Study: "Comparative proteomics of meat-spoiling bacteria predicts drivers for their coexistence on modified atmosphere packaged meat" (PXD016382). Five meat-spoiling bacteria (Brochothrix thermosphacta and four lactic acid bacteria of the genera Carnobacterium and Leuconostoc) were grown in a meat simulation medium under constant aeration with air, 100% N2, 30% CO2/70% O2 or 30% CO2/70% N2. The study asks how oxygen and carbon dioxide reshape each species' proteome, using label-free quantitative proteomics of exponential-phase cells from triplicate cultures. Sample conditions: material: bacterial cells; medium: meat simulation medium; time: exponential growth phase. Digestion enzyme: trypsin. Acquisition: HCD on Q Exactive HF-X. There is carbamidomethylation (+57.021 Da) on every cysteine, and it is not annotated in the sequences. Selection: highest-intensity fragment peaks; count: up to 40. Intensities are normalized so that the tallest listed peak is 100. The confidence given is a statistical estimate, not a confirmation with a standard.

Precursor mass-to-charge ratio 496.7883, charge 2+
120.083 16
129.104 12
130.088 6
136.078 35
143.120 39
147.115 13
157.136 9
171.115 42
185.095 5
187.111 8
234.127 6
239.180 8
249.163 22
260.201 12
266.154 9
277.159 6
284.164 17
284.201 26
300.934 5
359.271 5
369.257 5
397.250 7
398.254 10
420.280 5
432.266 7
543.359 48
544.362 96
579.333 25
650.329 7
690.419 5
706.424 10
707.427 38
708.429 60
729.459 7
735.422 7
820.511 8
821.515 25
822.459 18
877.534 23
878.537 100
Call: GLSGVFSIGR, probability 0.90
Chemical formula: C44H73N13O13
Calculated monoisotopic mass: 991.5451 Da
Mass error: +17.1 ppm
Intensity explained: 18%
Backbone bonds with an ion: 3 of 9
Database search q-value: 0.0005
Observed mass: 991.562 Da
What each peak is: imm(F) 120.083 | a2 143.120 | b2 171.115 | y5 579.333 | y7 735.422 | y8 822.459